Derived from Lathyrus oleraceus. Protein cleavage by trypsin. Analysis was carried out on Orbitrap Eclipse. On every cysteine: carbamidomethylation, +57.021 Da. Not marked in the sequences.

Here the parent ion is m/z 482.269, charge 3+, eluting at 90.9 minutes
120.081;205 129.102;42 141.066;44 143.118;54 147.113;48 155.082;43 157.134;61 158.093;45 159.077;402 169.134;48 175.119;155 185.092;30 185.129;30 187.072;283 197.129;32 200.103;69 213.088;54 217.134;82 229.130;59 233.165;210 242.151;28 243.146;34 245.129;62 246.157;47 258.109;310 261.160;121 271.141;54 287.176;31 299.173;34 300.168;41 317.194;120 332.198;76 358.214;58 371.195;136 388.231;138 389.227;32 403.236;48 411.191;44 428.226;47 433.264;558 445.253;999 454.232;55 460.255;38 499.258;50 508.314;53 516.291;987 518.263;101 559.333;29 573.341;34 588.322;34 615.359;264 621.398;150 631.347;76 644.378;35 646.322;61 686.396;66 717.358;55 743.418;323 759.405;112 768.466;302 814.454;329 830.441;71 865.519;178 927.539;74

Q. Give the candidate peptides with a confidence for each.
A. DAALFLAGAVAGAAAR (0.99)

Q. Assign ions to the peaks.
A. y1 at 175.119 | y2 at 246.157 | y3 at 317.194 | y4 at 388.231 | y5 at 445.253 | y6 at 516.291 | y7 at 615.359 | y8 at 686.396 | y9 at 743.418 | y10 at 814.454 | y11 at 927.539 | b2 at 187.072 | b3 at 258.109 | b4 at 371.195 | b5 at 518.263 | b6 at 631.347 | b8 at 759.405 | b9 at 830.441 | y1-17 at 158.093 | y2-17 at 229.130 | y3-17 at 300.168 | y5-17 at 428.226 | y6-17 at 499.258 | a2 at 159.077 | internal-AL-28 at 157.134 | internal-AL at 185.129 | internal-AGA at 200.103 | internal-LF-28 at 233.165 | internal-LAG at 242.151 | internal-LF at 261.160 | internal-AGAA at 271.141 | internal-AGAV at 299.173 | internal-ALF at 332.198 | internal-AALF at 403.236 | immonium F at 120.081
Another precursor seems to contribute: VPFLFTIK, charge 2, m/z 482.80; its peaks: y1 at 147.113 | b2 at 197.129 | y4 at 508.314 | y5 at 621.398 | y6 at 768.466 | y7 at 865.519